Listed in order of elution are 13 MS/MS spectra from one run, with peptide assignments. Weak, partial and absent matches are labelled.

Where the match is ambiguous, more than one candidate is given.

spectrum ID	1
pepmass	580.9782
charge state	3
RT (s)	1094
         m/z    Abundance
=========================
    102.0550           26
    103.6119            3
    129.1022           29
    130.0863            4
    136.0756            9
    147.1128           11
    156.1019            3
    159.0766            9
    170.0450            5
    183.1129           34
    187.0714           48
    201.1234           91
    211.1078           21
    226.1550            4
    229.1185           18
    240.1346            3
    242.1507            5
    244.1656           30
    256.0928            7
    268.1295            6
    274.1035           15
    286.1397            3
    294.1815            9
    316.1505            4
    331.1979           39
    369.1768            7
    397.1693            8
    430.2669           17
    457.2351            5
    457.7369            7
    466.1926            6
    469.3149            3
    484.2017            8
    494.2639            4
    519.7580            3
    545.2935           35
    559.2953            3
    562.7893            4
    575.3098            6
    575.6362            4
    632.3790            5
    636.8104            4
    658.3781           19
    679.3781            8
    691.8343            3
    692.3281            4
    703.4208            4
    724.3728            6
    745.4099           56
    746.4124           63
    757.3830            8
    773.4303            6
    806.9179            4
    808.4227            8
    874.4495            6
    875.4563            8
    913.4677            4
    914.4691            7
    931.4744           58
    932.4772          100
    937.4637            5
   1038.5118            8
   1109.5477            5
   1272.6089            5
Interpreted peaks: 102.06 (imm. E); 129.10 (y1-H2O); 130.09 (y1-NH3); 136.08 (imm. Y); 147.11 (y1); 226.16 (b4-H2O²⁺); 294.18 (y2); 469.31 (b4); 494.26 (y4); 519.76 (y9²⁺); 575.31 (precursor-NH3³⁺); 632.38 (b5); 636.81 (y11²⁺); 679.38 (y6); 691.83 (y12-H2O²⁺); 692.33 (y12-NH3²⁺); 703.42 (b6); 724.37 (b13²⁺); 757.38 (y13²⁺); 806.92 (y14²⁺); 808.42 (y7); 937.46 (y8); 1038.51 (y9); 1109.55 (y10); 1272.61 (y11)
Sequence: KVLQYATEEGKAEFK, 90%
PTMs: none
Precursor error: +1.9 ppm
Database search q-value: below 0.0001
Protein match: Helicase HerA-like C-terminal domain-containing protein (Celly_2192, F0RF38)
Observed mass: 1739.913 Da
Probable second peptide in the scan: EVGESIDVSPK (2+), giving 229.12 (b2); 244.17 (y2); 286.14 (b3); 331.20 (y3); 430.27 (y4); 545.29 (y5); 658.38 (y6); 745.41 (y7); 874.45 (y8); 931.47 (y9)

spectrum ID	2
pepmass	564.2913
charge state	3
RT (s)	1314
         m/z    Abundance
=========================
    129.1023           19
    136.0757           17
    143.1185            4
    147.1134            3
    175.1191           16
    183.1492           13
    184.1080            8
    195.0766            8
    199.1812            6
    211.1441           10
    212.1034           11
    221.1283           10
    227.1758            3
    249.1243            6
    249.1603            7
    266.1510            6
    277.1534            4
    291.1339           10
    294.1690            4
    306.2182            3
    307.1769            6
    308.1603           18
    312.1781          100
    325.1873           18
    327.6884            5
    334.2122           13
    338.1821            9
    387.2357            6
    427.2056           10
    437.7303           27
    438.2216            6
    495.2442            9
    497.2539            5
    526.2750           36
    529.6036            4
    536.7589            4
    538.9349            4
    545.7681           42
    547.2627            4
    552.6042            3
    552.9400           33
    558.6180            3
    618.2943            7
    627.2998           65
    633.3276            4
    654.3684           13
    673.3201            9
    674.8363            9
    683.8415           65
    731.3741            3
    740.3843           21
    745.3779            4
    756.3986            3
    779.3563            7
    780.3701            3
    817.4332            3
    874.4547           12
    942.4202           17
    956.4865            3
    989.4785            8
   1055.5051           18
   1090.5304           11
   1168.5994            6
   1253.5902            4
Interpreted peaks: 136.08 (imm. Y); 175.12 (y1); 183.15 (PL-CO internal); 184.11 (a2); 195.08 (b2-NH3); 199.18 (LL-CO internal); 211.14 (PL internal); 212.10 (b2); 227.18 (LL internal); 249.16 (LY-CO internal); 277.15 (LY internal); 294.17 (y2-H2O); 307.18 (b3-H2O); 308.16 (b3-NH3); 312.18 (y2); 325.19 (b3); 327.69 (y5²⁺); 427.21 (y3); 437.73 (y7²⁺); 495.24 (y8²⁺); 526.28 (y4); 536.76 (y9-H2O²⁺); 545.77 (y9²⁺); 558.62 (precursor-NH3³⁺); 618.29 (y10-H2O²⁺); 627.30 (y10²⁺); 654.37 (y5); 674.84 (y11-H2O²⁺); 683.84 (y11²⁺); 731.37 (y12-H2O²⁺); 740.38 (y12²⁺); 817.43 (y6); 874.45 (y7); 989.48 (y8); 1090.53 (y9); 1253.59 (y10)
Sequence: NPLLYTDGYKVDHR, 99%
PTMs: none
Precursor error: +2.7 ppm
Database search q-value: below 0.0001
Protein match: Nicotinamide phosphoribosyltransferase (Celly_1696, F0RAW4)
Observed mass: 1689.852 Da

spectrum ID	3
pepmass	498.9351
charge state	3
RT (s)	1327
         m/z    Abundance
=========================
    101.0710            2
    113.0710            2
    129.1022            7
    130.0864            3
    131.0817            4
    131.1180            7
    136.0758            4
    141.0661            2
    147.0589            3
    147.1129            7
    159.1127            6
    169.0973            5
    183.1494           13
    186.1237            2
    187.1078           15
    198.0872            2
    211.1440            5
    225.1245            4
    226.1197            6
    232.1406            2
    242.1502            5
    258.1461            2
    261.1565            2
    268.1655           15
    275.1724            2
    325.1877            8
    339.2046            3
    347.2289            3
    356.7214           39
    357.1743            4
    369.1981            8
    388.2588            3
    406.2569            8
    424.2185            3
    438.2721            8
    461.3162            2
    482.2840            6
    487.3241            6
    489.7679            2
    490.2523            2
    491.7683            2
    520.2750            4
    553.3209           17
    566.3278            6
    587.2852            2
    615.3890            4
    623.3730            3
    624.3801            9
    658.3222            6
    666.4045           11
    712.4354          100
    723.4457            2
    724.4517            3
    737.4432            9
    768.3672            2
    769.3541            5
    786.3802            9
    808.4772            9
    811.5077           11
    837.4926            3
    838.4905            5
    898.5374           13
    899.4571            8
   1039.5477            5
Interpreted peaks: 101.07 (imm. Q); 225.12 (b2-NH3); 232.14 (y2); 242.15 (b2); 357.17 (b3); 369.20 (y3); 482.28 (y4); 491.77 (y9²⁺); 520.28 (y10²⁺); 553.32 (y5); 666.40 (y6); 737.44 (y7); 808.48 (y8); 1039.55 (y10)
Sequence: LQDVGC[+71.0371]AAIAIHGR, 90%
Protein match: tRNA-dihydrouridine synthase (Celly_1293, F0RGU2)
Observed mass: 1493.783 Da
Probable second peptide in the scan: VSVPQVIQK (2+), giving 147.11 (y1); 187.11 (b2); 275.17 (y2); 388.26 (y3); 487.32 (y4); 712.44 (y6); 723.45 (b7); 811.51 (y7); 898.54 (y8)

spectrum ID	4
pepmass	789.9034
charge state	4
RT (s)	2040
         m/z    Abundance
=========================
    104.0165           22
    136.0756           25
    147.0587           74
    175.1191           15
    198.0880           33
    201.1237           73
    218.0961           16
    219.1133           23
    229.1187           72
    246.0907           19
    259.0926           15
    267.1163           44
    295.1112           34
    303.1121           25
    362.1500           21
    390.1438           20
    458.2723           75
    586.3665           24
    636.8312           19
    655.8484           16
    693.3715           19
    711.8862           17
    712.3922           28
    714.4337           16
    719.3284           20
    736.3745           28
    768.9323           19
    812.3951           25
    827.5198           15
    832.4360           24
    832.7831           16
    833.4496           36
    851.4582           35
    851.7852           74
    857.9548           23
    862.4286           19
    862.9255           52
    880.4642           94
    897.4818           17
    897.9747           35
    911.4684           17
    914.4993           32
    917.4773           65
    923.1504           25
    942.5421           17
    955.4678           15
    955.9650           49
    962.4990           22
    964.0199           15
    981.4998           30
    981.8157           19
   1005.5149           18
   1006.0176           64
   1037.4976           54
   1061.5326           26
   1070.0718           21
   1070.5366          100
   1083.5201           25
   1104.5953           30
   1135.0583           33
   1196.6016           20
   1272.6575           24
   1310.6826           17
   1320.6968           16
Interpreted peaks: 175.12 (y1); 198.09 (b3-H2O); 362.15 (a4); 390.14 (b4); 458.27 (y4); 586.37 (y5); 636.83 (y11²⁺); 693.37 (y12²⁺); 714.43 (y6); 827.52 (y7); 832.44 (y23³⁺); 851.46 (y24³⁺); 851.79 (y24³⁺ M+1); 857.95 (y15²⁺); 880.46 (y25³⁺); 914.50 (y16²⁺); 923.15 (y26³⁺); 942.54 (y8); 964.02 (y17²⁺); 1104.60 (y20²⁺); 1272.66 (y11)
Sequence: GSAC[+71.0371]QSGSSLGSHVLTEVLSNEDLQKPSVR, 90%
Protein match: cysteine desulfurase (Celly_0024, F0RFB7)
Observed mass: 3155.584 Da

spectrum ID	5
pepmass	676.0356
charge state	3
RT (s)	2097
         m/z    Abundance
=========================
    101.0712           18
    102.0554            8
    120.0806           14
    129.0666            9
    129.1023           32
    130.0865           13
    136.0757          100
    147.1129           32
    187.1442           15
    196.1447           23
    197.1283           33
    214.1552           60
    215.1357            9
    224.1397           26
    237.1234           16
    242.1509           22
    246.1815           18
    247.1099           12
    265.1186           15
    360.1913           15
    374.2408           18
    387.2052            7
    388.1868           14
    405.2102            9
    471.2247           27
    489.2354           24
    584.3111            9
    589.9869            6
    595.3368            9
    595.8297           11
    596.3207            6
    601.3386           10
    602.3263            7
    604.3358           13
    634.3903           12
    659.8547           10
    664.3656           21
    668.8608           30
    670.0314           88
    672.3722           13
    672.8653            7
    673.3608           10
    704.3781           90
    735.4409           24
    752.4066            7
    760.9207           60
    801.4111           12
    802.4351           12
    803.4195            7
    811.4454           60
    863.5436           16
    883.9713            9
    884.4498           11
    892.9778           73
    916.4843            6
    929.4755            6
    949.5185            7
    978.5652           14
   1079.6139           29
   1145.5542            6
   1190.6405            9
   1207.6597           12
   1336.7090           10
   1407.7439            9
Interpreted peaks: 101.07 (a1); 102.06 (imm. E); 120.08 (imm. F); 129.07 (GA internal); 129.10 (y1-H2O); 130.09 (y1-NH3); 136.08 (imm. Y); 147.11 (y1); 214.16 (a2); 224.14 (b2-H2O); 237.12 (YT-CO internal); 242.15 (b2); 246.18 (y2); 247.11 (YT-H2O internal); 265.12 (YT internal); 374.24 (y4); 387.21 (b3-H2O); 388.19 (b3-NH3); 405.21 (b3); 489.24 (b4-NH3); 595.34 (y11-H2O²⁺); 595.83 (y11-NH3²⁺); 601.34 (b5-H2O); 602.33 (b5-NH3); 604.34 (y11²⁺); 634.39 (y6); 659.85 (y12-H2O²⁺); 668.86 (y12²⁺); 670.03 (precursor-H2O³⁺); 672.37 (b6-H2O); 673.36 (b6-NH3); 704.38 (y13²⁺); 735.44 (y7); 752.41 (y14-NH3²⁺); 760.92 (y14²⁺); 801.41 (b7-H2O); 802.44 (y15-H2O²⁺); 811.45 (y15²⁺); 863.54 (y8); 883.97 (y16-H2O²⁺); 892.98 (y16²⁺); 929.48 (b8-H2O); 949.52 (y17²⁺); 978.57 (y9); 1079.61 (y10); 1145.55 (b10-H2O); 1190.64 (y11-NH3); 1207.66 (y11); 1336.71 (y12); 1407.74 (y13)
Sequence: QLYTLAEQTDKTFLGAVK, 99%
PTMs: none
Precursor error: +3.3 ppm
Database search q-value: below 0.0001
Protein match: Putative cysteine ligase BshC (bshC, F0RH24)
Observed mass: 2025.085 Da

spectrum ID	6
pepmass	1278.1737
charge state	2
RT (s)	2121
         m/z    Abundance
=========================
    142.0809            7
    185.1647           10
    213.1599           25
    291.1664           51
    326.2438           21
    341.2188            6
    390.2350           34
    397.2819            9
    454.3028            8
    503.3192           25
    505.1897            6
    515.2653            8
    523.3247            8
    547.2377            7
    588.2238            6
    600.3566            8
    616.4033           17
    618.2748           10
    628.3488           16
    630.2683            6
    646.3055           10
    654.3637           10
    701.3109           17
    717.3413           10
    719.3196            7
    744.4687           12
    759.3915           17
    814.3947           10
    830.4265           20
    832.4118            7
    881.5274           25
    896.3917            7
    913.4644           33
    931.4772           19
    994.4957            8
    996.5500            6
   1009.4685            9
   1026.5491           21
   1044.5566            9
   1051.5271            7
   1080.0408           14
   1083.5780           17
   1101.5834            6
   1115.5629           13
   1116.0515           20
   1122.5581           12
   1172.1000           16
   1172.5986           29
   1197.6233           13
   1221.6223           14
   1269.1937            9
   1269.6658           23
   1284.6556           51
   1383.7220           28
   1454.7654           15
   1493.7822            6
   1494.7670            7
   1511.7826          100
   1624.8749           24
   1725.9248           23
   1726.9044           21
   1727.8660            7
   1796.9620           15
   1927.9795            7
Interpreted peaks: 185.16 (a2); 213.16 (b2); 291.17 (y3); 326.24 (b3); 341.22 (VLAG internal); 390.24 (y4); 397.28 (b4); 454.30 (b5); 503.32 (y5); 600.36 (a6); 616.40 (y6); 628.35 (b6); 744.47 (y7); 759.39 (b7); 830.43 (b8); 881.53 (y8); 913.46 (b9-H2O); 931.48 (b9); 996.55 (y9); 1026.55 (b10-H2O); 1044.56 (b10); 1051.53 (y20²⁺); 1080.04 (y21²⁺); 1083.58 (y10); 1101.58 (b11); 1115.56 (y22²⁺); 1172.10 (y23²⁺); 1172.60 (y23²⁺ M+1); 1197.62 (y11); 1221.62 (y24²⁺); 1269.67 (precursor-NH3²⁺); 1284.66 (y12); 1383.72 (y13); 1454.77 (y14); 1493.78 (y15-H2O); 1494.77 (y15-NH3); 1511.78 (y15); 1624.87 (y16); 1725.92 (y17); 1796.96 (y18); 1927.98 (y19)
Sequence: LVLAGC[+71.0371]MATIGAVSNSDHQLLVSGK, 90%
Protein match: Large ribosomal subunit protein uL2 (rplB, F0REZ5)
Observed mass: 2554.333 Da

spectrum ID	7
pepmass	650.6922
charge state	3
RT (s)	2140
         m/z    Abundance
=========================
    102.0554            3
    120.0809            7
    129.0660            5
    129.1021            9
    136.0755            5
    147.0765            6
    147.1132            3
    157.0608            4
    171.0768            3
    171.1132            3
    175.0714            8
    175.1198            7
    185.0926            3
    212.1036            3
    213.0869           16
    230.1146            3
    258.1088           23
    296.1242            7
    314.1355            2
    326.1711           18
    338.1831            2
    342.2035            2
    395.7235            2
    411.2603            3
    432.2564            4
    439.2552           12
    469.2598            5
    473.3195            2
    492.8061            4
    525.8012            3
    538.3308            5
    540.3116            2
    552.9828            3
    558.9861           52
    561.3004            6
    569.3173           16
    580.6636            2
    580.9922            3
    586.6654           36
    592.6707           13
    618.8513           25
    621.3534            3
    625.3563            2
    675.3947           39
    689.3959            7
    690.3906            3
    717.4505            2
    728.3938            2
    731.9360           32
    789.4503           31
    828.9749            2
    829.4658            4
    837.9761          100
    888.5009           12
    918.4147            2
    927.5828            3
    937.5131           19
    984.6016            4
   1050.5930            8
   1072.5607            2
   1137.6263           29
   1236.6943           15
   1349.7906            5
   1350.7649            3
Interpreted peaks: 102.06 (imm. E); 120.08 (imm. F); 147.08 (a2); 157.06 (b2-H2O); 175.07 (b2); 175.12 (y1); 185.09 (PD-CO internal); 213.09 (PD internal); 258.11 (b3-H2O); 296.12 (TPD-H2O internal); 314.14 (TPD internal); 326.17 (PDI internal); 342.20 (DIL internal); 395.72 (y6²⁺); 432.26 (y3); 439.26 (PDIL internal); 469.26 (y7²⁺); 525.80 (y8²⁺); 558.99 (y14³⁺); 561.30 (y4); 569.32 (y9²⁺); 592.67 (y15³⁺); 618.85 (y10²⁺); 625.36 (PDILVS internal); 675.39 (y11²⁺); 689.40 (y5); 731.94 (y12²⁺); 789.45 (y13²⁺); 828.97 (y14-H2O²⁺); 829.47 (y14-NH3²⁺); 837.98 (y14²⁺); 888.50 (y15²⁺); 937.51 (y7); 1050.59 (y8); 1137.63 (y9); 1236.69 (y10); 1349.79 (y11)
Sequence: SSTPDILVSIFTKEKER, 99%
PTMs: none
Precursor error: +4.0 ppm
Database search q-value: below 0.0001
Protein match: DUF4136 domain-containing protein (Celly_0689, F0RBQ7)
Observed mass: 1949.055 Da

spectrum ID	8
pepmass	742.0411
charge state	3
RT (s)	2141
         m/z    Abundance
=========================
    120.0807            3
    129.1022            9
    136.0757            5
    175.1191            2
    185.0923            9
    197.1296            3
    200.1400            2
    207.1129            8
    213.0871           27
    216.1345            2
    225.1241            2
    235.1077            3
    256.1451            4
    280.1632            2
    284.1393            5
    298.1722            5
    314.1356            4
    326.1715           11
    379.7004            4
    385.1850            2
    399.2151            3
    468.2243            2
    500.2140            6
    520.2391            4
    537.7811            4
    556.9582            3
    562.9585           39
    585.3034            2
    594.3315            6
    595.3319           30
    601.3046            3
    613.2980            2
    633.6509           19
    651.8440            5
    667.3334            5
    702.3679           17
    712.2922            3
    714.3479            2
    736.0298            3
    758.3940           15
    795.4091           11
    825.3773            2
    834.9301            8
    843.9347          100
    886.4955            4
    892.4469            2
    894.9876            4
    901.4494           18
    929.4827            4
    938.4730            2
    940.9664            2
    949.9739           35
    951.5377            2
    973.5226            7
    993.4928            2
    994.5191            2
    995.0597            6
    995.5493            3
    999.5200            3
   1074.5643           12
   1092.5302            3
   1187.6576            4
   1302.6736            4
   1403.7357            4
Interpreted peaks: 136.08 (imm. Y); 175.12 (y1); 185.09 (PD-CO internal); 197.13 (a2); 207.11 (b2-H2O); 213.09 (PD internal); 216.13 (SK internal); 225.12 (b2); 256.15 (PW-CO internal); 284.14 (PW internal); 298.17 (y5²⁺); 314.14 (TPD internal); 326.17 (b3); 379.70 (y6²⁺); 385.19 (PWT internal); 399.22 (y3); 500.21 (DPWT internal); 520.24 (b5-H2O); 594.33 (y10²⁺); 595.33 (y5); 613.30 (PWTDI internal); 633.65 (y16³⁺); 651.84 (y11²⁺); 667.33 (y17³⁺); 702.37 (y12²⁺); 712.29 (PDPWTD internal); 714.35 (PWTDIT internal); 736.03 (precursor-H2O³⁺); 758.39 (y6); 795.41 (y13²⁺); 834.93 (y14-H2O²⁺); 843.93 (y14²⁺); 886.50 (y7); 892.45 (y15-H2O²⁺); 901.45 (y15²⁺); 940.97 (y16-H2O²⁺); 949.97 (y16²⁺); 973.52 (y8); 1074.56 (y9); 1187.66 (y10); 1302.67 (y11); 1403.74 (y12)
Sequence: [-17.0265]-QLTPDPWTDITSKYPVHSR, 99%
PTMs: cyclisation to pyroglutamate on the N-terminus
Precursor error: +2.4 ppm
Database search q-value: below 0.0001
Protein match: Small ribosomal subunit protein bS1 (Celly_0178, F0RGI8)
Observed mass: 2223.101 Da

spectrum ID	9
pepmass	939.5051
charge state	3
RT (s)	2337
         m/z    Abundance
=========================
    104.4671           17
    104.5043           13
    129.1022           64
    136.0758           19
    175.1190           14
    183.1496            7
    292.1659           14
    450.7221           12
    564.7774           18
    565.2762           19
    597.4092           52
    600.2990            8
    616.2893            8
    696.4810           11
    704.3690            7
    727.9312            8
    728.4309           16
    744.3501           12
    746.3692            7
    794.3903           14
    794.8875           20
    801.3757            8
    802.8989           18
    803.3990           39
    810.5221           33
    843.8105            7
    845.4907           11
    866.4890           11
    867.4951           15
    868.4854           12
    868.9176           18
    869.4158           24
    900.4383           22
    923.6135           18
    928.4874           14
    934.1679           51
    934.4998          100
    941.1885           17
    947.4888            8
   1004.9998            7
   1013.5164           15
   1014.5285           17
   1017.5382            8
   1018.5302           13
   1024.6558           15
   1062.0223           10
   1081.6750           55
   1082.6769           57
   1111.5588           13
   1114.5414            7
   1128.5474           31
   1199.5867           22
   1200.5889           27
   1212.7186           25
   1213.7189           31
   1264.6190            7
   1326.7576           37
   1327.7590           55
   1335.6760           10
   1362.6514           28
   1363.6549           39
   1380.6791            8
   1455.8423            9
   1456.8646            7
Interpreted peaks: 136.08 (imm. Y); 175.12 (y1); 450.72 (b8²⁺); 564.78 (b10²⁺); 565.28 (b10²⁺ M+1); 597.41 (y5); 600.30 (b11²⁺); 616.29 (b5); 696.48 (y6); 727.93 (y13²⁺); 744.35 (b6); 794.39 (b14-NH3²⁺); 794.89 (b14-NH3²⁺ M+1); 801.38 (b7); 802.90 (b14²⁺); 810.52 (y7); 900.44 (b8); 923.61 (y8); 1013.52 (b9); 1014.53 (b9 M+1); 1024.66 (y9); 1081.68 (y10); 1082.68 (y10 M+1); 1128.55 (b10); 1199.59 (b11); 1200.59 (b11 M+1); 1212.72 (y11); 1213.72 (y11 M+1); 1326.76 (y12); 1327.76 (y12 M+1); 1362.65 (b12); 1363.65 (b12 M+1)
Sequence: C[+71.0371]DRVAQGVIDAYKNMGTINVPIIVR, 90%
Protein match: Succinate--CoA ligase [ADP-forming] subunit beta (sucC, F0RFX9)
Observed mass: 2815.493 Da

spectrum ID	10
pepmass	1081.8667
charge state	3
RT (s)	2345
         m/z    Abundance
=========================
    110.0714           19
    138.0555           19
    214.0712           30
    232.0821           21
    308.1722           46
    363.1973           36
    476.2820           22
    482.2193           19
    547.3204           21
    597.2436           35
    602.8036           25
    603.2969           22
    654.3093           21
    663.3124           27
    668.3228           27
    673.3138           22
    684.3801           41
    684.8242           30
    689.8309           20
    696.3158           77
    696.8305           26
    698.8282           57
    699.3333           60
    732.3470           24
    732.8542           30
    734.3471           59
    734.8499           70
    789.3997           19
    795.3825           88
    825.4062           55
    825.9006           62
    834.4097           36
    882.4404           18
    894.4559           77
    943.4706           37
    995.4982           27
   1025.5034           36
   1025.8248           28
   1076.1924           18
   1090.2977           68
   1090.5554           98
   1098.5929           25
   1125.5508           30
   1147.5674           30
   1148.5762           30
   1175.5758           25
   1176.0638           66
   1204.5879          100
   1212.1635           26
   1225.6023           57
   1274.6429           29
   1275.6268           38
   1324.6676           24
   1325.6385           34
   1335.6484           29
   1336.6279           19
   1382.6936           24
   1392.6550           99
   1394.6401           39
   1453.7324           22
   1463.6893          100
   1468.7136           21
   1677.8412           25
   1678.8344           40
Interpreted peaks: 110.07 (imm. H); 308.17 (b3); 363.20 (y3); 476.28 (y4); 482.22 (b4); 547.32 (y5); 597.24 (b5); 602.80 (y12²⁺); 654.31 (b13-H2O²⁺); 663.31 (b13²⁺); 668.32 (y13²⁺); 684.38 (y6); 689.83 (b14-H2O²⁺); 696.32 (b6); 696.83 (y14²⁺); 698.83 (b14²⁺); 699.33 (b14²⁺ M+1); 732.35 (y15²⁺); 732.85 (y15²⁺ M+1); 734.35 (b15²⁺); 734.85 (b15²⁺ M+1); 795.38 (b7); 825.41 (b17-H2O²⁺); 825.90 (b17-H2O²⁺ M+1); 834.41 (b17²⁺); 894.46 (b8); 943.47 (y9); 995.50 (b9); 1076.19 (precursor-NH3³⁺); 1090.56 (y10); 1147.57 (y11); 1148.58 (y11 M+1); 1175.58 (y25²⁺); 1204.59 (y12); 1274.64 (y27²⁺); 1325.64 (b13); 1335.65 (y13); 1392.66 (y14); 1463.69 (y15); 1468.71 (y30²⁺); 1677.84 (y17); 1678.83 (y17 M+1)
Sequence: LGHC[+71.0371]DVVVTGGSEAAVTIAGMGGFGAMHALSTR, 90%
Protein match: 3-oxoacyl-[acyl-carrier-protein] synthase 2 (Celly_1253, F0RGQ2)
Observed mass: 3242.578 Da

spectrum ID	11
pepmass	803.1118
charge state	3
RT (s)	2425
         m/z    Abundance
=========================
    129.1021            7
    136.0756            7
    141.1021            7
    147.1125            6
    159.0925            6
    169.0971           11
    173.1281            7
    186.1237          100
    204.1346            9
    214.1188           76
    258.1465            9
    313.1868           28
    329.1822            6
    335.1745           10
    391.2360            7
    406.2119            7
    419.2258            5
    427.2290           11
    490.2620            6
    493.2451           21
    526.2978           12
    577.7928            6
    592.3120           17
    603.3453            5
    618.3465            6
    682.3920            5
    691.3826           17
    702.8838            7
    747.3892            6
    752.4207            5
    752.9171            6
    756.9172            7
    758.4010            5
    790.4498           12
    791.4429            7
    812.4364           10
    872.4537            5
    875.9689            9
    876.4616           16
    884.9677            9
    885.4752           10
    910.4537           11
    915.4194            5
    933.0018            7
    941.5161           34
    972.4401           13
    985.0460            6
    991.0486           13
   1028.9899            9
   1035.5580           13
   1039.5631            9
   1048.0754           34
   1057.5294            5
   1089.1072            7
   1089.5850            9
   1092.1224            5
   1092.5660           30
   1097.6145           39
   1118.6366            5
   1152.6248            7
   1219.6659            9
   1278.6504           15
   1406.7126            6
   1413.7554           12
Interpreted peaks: 129.10 (y1-H2O); 147.11 (y1); 186.12 (a2); 204.13 (y2); 214.12 (b2); 313.19 (b3); 335.17 (y3); 406.21 (y4); 427.23 (b4); 493.25 (y5); 526.30 (b5); 592.31 (y6); 691.38 (y7); 756.92 (y15²⁺); 790.45 (y8); 812.44 (y16-NH3²⁺); 875.97 (y17-H2O²⁺); 876.46 (y17-NH3²⁺); 884.97 (y17²⁺); 885.48 (y17²⁺ M+1); 933.00 (y18-NH3²⁺); 941.52 (y18²⁺); 991.05 (y19²⁺); 1039.56 (y20-NH3²⁺); 1048.08 (y20²⁺); 1097.61 (y21²⁺); 1118.64 (y11); 1219.67 (y12); 1413.76 (y14)
Sequence: NVVNVLQQVGHTNTLVVVSAMGK, 99%
PTMs: none
Precursor error: +3.4 ppm
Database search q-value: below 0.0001
Protein match: Aspartokinase (Celly_1751, F0RBF3)
Observed mass: 2406.314 Da
Probable second peptide in the scan: SLGAWGGDFILATGNK (2+), giving 258.15 (b3); 329.18 (b4); 419.23 (y4); 490.26 (y5); 603.35 (y6); 1092.57 (y11); 1278.65 (y12); 1406.71 (y14)

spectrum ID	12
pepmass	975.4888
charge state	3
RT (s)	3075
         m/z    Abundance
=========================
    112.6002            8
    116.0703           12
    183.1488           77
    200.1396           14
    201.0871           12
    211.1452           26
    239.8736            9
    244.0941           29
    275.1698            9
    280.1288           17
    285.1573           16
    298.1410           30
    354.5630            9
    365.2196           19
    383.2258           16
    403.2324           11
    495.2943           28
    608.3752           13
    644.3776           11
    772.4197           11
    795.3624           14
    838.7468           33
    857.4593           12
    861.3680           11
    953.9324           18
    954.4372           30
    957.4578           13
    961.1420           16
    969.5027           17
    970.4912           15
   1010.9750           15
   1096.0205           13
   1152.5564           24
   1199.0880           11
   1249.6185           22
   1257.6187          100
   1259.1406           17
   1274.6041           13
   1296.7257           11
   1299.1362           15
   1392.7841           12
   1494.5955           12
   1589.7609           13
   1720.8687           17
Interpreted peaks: 201.09 (b2); 275.17 (y2); 280.13 (b3-H2O); 285.16 (ING internal); 298.14 (b3); 403.23 (y3); 495.29 (PINGL internal); 608.38 (PINGLI internal); 644.38 (y5); 772.42 (y6); 795.36 (y13²⁺); 953.93 (y15²⁺); 954.44 (y15²⁺ M+1); 1152.56 (y19²⁺); 1257.62 (y21²⁺); 1589.76 (y13)
Sequence: EAPIPINGLIWMGEESFMHQQIQQK, 90%
PTMs: none
Precursor error: +2.9 ppm
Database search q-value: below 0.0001
Protein match: Mandelate racemase/muconate lactonizing protein (Celly_2694, F0RAE8)
Observed mass: 2923.445 Da

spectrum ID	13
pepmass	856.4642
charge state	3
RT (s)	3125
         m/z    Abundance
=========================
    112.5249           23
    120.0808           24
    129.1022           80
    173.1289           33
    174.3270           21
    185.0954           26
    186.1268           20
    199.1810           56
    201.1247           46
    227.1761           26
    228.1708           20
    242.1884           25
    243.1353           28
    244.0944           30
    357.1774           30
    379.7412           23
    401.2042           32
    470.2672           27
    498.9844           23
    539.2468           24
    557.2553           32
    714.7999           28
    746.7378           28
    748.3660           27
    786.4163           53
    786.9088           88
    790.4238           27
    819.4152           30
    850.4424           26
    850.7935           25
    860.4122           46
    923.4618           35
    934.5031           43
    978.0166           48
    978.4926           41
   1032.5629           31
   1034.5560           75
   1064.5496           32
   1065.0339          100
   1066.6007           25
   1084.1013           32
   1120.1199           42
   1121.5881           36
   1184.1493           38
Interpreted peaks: 129.10 (y1-H2O); 173.13 (a2); 201.12 (b2); 357.18 (GLAD internal); 401.20 (b4); 850.79 (precursor-NH3³⁺); 934.50 (y17²⁺); 978.02 (y18²⁺); 1034.56 (y19²⁺); 1084.10 (y20²⁺); 1184.15 (y22²⁺)
Sequence: SIEAVLSHVSEAIIEGLADRKSDK, 60%
Observed mass: 2566.371 Da

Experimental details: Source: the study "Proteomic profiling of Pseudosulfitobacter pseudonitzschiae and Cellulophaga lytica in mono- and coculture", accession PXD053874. Species listed for the study: Cellulophaga lytica and Pseudosulfitobacter pseudonitzschiae. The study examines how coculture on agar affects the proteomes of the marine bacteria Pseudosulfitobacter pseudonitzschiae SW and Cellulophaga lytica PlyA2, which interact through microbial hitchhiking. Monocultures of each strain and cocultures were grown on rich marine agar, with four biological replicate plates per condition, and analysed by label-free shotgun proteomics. Experimental condition: material: cells from agar colonies; medium: RMAR agar (1.2% agar). Digested with trypsin. Measured on Orbitrap Exploris 480 (HCD).